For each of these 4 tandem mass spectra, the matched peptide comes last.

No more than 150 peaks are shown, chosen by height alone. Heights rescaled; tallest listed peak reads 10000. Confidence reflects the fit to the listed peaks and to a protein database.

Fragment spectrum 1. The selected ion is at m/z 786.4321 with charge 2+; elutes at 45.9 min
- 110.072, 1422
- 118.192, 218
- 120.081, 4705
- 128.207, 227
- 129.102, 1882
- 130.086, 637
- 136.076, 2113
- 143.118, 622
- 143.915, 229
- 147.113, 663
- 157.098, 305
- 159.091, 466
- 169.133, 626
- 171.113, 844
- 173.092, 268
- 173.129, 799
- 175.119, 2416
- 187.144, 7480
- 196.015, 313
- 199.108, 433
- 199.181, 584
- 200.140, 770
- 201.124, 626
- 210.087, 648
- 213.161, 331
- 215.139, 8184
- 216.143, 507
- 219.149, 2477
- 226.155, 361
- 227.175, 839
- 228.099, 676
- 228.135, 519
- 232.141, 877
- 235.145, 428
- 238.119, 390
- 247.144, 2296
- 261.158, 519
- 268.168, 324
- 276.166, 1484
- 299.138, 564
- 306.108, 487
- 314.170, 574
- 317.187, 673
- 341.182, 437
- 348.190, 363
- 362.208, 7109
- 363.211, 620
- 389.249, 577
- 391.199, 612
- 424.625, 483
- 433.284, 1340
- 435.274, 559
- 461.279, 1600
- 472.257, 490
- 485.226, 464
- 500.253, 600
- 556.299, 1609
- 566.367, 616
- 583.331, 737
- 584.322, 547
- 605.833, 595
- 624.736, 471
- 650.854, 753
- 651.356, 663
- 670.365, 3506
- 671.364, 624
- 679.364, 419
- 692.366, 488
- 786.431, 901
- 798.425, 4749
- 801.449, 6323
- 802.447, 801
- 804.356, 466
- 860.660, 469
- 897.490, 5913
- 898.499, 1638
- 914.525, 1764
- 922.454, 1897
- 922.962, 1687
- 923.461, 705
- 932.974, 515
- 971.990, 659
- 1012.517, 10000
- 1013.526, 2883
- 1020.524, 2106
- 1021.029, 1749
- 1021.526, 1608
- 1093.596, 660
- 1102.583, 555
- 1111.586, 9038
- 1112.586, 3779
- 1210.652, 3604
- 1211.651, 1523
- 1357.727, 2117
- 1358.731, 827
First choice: TLFVVDVQSGHITR [high]
Mass error: +1.8 ppm; Cleavages seen: 11 of 13
Assigned peaks: imm. H = 110.072, imm. F = 120.081, y1 = 175.119, a2 = 187.144, internal VQ-CO = 200.140, b2 = 215.139, b2 M+1 = 216.143, internal FV-CO = 219.149, internal VQ = 228.135, internal FV = 247.144, internal LF = 261.158, y2 = 276.166, internal VVD = 314.170, b3 = 362.208, b3 M+1 = 363.211, y3 = 389.249, y7-NH3^2 = 391.199, a4 = 433.284, b4 = 461.279, y10^2 = 556.299, y5 = 583.331, y11^2 = 605.833, y6 = 670.365, y6 M+1 = 671.364, y12^2 = 679.364, parent^2 = 786.431, y7 = 798.425, y8 = 897.490, y8 M+1 = 898.499, y9 = 1012.517, y9 M+1 = 1013.526, y10 = 1111.586, y10 M+1 = 1112.586, y11 = 1210.652, y11 M+1 = 1211.651, y12 = 1357.727, y12 M+1 = 1358.731

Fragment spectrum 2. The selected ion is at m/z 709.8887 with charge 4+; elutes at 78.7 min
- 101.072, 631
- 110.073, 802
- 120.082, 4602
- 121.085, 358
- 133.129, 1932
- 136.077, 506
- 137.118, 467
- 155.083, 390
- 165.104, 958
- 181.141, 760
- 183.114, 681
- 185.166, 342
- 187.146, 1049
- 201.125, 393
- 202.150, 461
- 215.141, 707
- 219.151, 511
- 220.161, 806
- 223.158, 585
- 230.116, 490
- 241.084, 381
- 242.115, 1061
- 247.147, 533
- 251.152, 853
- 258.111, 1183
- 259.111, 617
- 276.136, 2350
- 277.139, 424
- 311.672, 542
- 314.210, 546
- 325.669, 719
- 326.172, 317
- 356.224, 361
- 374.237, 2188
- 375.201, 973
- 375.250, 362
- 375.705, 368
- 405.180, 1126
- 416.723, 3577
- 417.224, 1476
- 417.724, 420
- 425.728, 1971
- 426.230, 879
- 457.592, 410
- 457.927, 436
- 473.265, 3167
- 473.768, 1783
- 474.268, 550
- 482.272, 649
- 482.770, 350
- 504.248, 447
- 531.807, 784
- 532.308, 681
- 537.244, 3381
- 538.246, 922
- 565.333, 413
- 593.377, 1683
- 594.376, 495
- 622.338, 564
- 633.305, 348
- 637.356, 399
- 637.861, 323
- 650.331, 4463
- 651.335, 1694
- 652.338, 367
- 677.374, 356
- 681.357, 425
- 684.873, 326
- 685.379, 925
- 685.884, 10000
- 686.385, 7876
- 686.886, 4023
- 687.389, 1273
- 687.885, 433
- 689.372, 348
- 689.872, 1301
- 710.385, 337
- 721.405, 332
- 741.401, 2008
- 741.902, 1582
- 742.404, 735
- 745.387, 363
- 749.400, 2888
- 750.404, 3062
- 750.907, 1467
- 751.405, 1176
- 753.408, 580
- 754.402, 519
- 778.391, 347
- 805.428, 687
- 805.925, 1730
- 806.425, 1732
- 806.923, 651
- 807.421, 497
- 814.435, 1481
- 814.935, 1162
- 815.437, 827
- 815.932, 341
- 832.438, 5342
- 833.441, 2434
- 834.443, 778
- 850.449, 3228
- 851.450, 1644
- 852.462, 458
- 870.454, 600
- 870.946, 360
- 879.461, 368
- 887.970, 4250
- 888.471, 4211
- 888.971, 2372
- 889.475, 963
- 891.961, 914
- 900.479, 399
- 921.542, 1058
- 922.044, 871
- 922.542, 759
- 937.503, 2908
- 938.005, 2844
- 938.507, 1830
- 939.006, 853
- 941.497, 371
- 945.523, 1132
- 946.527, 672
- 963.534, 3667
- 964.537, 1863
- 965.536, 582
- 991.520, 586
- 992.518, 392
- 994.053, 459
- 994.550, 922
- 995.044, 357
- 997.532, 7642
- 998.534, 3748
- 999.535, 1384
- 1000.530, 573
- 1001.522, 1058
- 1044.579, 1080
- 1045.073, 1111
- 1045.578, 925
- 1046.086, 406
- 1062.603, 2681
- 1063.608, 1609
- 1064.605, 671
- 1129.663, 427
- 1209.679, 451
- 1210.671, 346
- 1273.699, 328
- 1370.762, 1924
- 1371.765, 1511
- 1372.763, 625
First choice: HIGNDIVTIVFQEPGALPFTPKSIRS [fairly high]
Mass error: -0.9 ppm; Cleavages seen: 12 of 25
Assigned peaks: imm. Q = 101.072, imm. H = 110.073, imm. F = 120.082, imm. F M+1 = 121.085, internal PG = 155.083, internal VT-H2O = 183.114, internal TI-CO = 187.146, internal VT = 201.125, internal TI = 215.141, internal VF-CO = 219.151, a2 = 223.158, internal QE-CO = 230.116, internal VF = 247.147, b2 = 251.152, internal QE = 258.111, internal FQ = 276.136, internal FQ M+1 = 277.139, internal IVT = 314.210, b6^2 = 325.669, b6^2 M+1 = 326.172, b7^2 = 375.201, b7^2 M+1 = 375.705, b4-NH3 = 405.180, b8-H2O^2 = 416.723, b8-H2O^2 M+1 = 417.224, b8-H2O^2 M+2 = 417.724, b8^2 = 425.728, b8^2 M+1 = 426.230, y13^3 = 457.592, y13^3 M+1 = 457.927, b9-H2O^2 = 473.265, b9-H2O^2 M+1 = 473.768, b9-H2O^2 M+2 = 474.268, b9^2 = 482.272, b9^2 M+1 = 482.770, internal VFQE = 504.248, b10^2 = 531.807, b10^2 M+1 = 532.308, b5 = 537.244, b5 M+1 = 538.246, a6 = 622.338, b6-NH3 = 633.305, y12^2 = 637.356, y12^2 M+1 = 637.861, b6 = 650.331, b6 M+1 = 651.335, b6 M+2 = 652.338, y13-NH3^2 = 677.374, y13^2 = 685.884, y13^2 M+1 = 686.385, y13^2 M+2 = 686.886, y13^2 M+3 = 687.389, a7 = 721.405, y14-H2O^2 = 741.401, y14-H2O^2 M+1 = 741.902, y14-H2O^2 M+2 = 742.404, b7 = 749.400, y14^2 = 750.404, y14^2 M+1 = 750.907, y14^2 M+2 = 751.405, y15-H2O^2 = 805.428, y15-NH3^2 = 805.925, y15-NH3^2 M+1 = 806.425, y15-NH3^2 M+2 = 806.923, y15-NH3^2 M+3 = 807.421, y15^2 = 814.435, y15^2 M+1 = 814.935, y15^2 M+2 = 815.437, y15^2 M+3 = 815.932, b8-H2O = 832.438, b8-H2O M+1 = 833.441, b8-H2O M+2 = 834.443, b8 = 850.449, b8 M+1 = 851.450, y16-NH3^2 = 879.461, y16^2 = 887.970, y16^2 M+1 = 888.471, y16^2 M+2 = 888.971, y16^2 M+3 = 889.475, y25^3 = 900.479, y17^2 = 937.503, y17^2 M+1 = 938.005, y17^2 M+2 = 938.507, y17^2 M+3 = 939.006, b9-H2O = 945.523, b9-H2O M+1 = 946.527, b9 = 963.534, b9 M+1 = 964.537, b9 M+2 = 965.536, y18^2 = 994.053, y18^2 M+1 = 994.550, y18^2 M+2 = 995.044, y19^2 = 1044.579, y19^2 M+1 = 1045.073, y19^2 M+2 = 1045.578, y19^2 M+3 = 1046.086, b10 = 1062.603, b10 M+1 = 1063.608, b10 M+2 = 1064.605, b11 = 1209.679, y13 = 1370.762, y13 M+1 = 1371.765, y13 M+2 = 1372.763

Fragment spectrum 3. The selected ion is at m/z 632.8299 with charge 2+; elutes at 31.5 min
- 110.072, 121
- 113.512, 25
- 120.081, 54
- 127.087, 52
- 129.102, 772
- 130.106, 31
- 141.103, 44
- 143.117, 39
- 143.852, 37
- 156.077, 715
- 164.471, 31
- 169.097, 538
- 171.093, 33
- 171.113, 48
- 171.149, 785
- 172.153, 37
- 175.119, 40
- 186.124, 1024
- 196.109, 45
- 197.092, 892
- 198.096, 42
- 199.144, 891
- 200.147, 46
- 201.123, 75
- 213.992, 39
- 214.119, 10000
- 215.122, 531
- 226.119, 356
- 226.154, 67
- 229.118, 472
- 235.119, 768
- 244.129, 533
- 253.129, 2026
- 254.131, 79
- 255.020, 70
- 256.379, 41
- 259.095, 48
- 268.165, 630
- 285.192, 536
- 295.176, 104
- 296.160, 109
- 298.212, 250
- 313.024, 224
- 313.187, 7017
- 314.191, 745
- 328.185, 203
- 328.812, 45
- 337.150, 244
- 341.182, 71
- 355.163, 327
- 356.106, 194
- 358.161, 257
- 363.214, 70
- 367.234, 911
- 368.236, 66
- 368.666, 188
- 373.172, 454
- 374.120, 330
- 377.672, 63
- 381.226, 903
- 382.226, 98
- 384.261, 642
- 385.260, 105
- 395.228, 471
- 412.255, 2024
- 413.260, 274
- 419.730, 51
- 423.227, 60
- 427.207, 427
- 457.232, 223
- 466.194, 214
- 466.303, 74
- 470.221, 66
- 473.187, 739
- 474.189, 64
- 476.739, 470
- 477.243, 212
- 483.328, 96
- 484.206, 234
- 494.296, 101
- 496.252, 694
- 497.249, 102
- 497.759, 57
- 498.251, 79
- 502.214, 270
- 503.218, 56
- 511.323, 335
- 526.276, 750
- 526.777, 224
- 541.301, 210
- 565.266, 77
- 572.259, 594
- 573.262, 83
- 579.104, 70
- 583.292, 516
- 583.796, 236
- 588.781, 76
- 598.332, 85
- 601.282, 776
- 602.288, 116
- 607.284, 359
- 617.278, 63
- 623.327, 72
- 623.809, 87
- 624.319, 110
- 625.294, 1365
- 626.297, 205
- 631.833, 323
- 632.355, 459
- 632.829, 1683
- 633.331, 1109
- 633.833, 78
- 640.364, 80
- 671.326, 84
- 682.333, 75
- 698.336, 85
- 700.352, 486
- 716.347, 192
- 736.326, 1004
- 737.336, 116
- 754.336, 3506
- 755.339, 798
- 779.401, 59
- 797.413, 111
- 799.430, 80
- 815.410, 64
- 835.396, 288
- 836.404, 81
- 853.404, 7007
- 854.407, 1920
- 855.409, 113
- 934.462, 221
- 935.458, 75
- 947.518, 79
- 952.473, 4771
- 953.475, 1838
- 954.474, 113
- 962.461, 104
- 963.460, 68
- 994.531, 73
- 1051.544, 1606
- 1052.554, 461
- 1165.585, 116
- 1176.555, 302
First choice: VNVVVEEDKPH [high]
Mass error: -0.5 ppm; Cleavages seen: 10 of 10
Assigned peaks: imm. H = 110.072, y1 = 156.077, internal VV-CO = 171.149, internal VV-CO M+1 = 172.153, a2 = 186.124, b2-H2O = 196.109, b2-NH3 = 197.092, b2-NH3 M+1 = 198.096, internal VV = 199.144, internal VV M+1 = 200.147, internal VE-CO = 201.123, b2 = 214.119, b2 M+1 = 215.122, internal KP = 226.154, internal VE = 229.118, y2-H2O = 235.119, internal DK = 244.129, y2 = 253.129, y2 M+1 = 254.131, a3 = 285.192, b3-H2O = 295.176, b3-NH3 = 296.160, internal VVV = 298.212, b3 = 313.187, b3 M+1 = 314.191, internal VVE = 328.185, internal DKP = 341.182, internal EDK-H2O = 355.163, internal EED-H2O = 356.106, internal VEE = 358.161, y3-H2O = 363.214, y6-H2O^2 = 368.666, internal EDK = 373.172, internal EED = 374.120, y6^2 = 377.672, y3 = 381.226, y3 M+1 = 382.226, a4 = 384.261, b4-NH3 = 395.228, b4 = 412.255, b4 M+1 = 413.260, y7^2 = 427.207, internal VVEE = 457.232, internal EDKP = 470.221, internal VEED = 473.187, internal VEED M+1 = 474.189, y8^2 = 476.739, y8^2 M+1 = 477.243, a5 = 483.328, b5-NH3 = 494.296, y4 = 496.252, b9-H2O^2 = 497.759, internal EEDK = 502.214, internal EEDK M+1 = 503.218, b5 = 511.323, y9^2 = 526.276, y9^2 M+1 = 526.777, y10^2 = 583.292, y10^2 M+1 = 583.796, y5-H2O = 607.284, parent-NH3^2 = 624.319, y5 = 625.294, y5 M+1 = 626.297, parent^2 = 632.829, parent^2 M+1 = 633.331, parent^2 M+2 = 633.833, b6 = 640.364, y6-H2O = 736.326, y6-H2O M+1 = 737.336, y6 = 754.336, y6 M+1 = 755.339, y7-H2O = 835.396, y7-H2O M+1 = 836.404, y7 = 853.404, y7 M+1 = 854.407, y7 M+2 = 855.409, y8-H2O = 934.462, y8-H2O M+1 = 935.458, y8 = 952.473, y8 M+1 = 953.475, y8 M+2 = 954.474, y9 = 1051.544, y9 M+1 = 1052.554, y10 = 1165.585

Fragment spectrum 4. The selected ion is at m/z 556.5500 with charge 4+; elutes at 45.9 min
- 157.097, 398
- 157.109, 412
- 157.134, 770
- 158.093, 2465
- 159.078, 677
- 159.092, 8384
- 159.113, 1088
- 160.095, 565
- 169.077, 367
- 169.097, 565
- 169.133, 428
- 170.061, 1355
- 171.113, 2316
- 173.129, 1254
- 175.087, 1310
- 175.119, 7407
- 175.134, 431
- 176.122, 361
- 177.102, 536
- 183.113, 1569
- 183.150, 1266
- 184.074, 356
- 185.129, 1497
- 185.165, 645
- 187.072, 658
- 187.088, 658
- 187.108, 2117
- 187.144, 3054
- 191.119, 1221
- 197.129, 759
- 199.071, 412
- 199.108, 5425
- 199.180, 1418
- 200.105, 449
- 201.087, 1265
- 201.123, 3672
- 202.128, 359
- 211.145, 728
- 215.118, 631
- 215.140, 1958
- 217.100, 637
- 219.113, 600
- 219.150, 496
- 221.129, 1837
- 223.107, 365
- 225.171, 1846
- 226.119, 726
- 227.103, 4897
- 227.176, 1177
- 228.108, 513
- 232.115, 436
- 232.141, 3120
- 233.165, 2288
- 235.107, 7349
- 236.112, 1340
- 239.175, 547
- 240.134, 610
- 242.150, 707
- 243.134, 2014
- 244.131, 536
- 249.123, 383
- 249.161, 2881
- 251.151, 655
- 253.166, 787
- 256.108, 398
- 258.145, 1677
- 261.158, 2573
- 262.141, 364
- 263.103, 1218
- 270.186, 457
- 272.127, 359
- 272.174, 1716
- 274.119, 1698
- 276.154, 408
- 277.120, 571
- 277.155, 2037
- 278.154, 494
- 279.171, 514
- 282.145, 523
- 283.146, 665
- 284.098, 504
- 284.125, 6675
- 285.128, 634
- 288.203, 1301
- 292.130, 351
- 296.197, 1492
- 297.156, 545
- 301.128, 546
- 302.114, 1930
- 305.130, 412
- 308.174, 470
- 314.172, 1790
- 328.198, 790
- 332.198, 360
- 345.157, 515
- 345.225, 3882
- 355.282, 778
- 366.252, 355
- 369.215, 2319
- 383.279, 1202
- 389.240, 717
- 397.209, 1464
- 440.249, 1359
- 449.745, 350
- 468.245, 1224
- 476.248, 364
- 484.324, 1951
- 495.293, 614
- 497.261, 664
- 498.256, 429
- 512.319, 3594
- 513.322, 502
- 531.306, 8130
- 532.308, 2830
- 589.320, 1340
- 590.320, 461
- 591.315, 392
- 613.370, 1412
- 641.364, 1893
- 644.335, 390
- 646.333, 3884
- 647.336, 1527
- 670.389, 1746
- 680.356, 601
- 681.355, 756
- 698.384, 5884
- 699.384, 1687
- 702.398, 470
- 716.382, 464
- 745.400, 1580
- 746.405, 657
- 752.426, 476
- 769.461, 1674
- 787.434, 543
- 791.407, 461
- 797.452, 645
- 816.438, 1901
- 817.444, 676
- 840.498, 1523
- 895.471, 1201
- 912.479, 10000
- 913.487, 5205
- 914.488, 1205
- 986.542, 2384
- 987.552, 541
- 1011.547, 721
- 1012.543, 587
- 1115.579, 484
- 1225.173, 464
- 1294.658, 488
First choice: RLIEEGVDVPEGLAVDWIGR [high]
Mass error: +0.6 ppm; Cleavages seen: 17 of 19
Assigned peaks: y1-H2O = 157.109, y1-NH3 = 158.093, imm. W = 159.092, imm. W M+1 = 160.095, y1 = 175.119, y1 M+1 = 176.122, y2 = 232.141, internal GLA = 242.150, b2-NH3 = 253.166, internal GVD = 272.127, internal PEG = 284.125, internal PEG M+1 = 285.128, internal VDV = 314.172, y3-NH3 = 328.198, y3 = 345.225, a3 = 355.282, b3-NH3 = 366.252, b3 = 383.279, internal PEGL = 397.209, internal PEGLA = 468.245, a4 = 484.324, b4-NH3 = 495.293, b4 = 512.319, b4 M+1 = 513.322, y4 = 531.306, y4 M+1 = 532.308, a5 = 613.370, b5 = 641.364, y5 = 646.333, y5 M+1 = 647.336, a6 = 670.389, b6-NH3 = 681.355, b6 = 698.384, b6 M+1 = 699.384, y6 = 745.400, y6 M+1 = 746.405, a7 = 769.461, b7 = 797.452, y7 = 816.438, y7 M+1 = 817.444, b8 = 912.479, b8 M+1 = 913.487, b8 M+2 = 914.488, y9 = 986.542, y9 M+1 = 987.552, b9 = 1011.547, b9 M+1 = 1012.543, y10 = 1115.579, b12 = 1294.658

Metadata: The sample under study is from Homo sapiens. Ion dissociation was performed by HCD.